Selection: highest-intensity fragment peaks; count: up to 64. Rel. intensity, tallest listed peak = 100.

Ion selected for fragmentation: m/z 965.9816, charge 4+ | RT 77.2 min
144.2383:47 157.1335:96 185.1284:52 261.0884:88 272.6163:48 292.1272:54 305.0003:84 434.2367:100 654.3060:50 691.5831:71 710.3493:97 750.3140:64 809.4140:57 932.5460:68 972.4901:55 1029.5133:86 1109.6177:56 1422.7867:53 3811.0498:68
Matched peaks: a2 = 157.1335; b2 = 185.1284; y4 = 434.2367; y6 = 710.3493; y7 = 809.4140; y8 = 972.4901; y9 = 1029.5133
Ranked matches:
1. AIESAGLRPGADVALALDAAATEFFTDGTGYVFEGTTR - possible, 60%

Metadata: Species: Mycobacterium tuberculosis. Proteogenomic and multi-omics characterisation of Mycobacterium tuberculosis strain RUS_B0, a representative of the Beijing B0/W148 cluster, compared with reference strain H37Rv. Label-free proteomics of cultured cells was combined with genome and RNA-seq data to find expression differences, correct gene start sites and identify new genes; the H37Rv proteome came from a separate dataset. The sample: material: cells; medium: Middlebrook 7H9 with OADC; extract: whole-cell lysate, in-gel trypsin digest. Digested with trypsin. Mass spectrometer used: Q Exactive.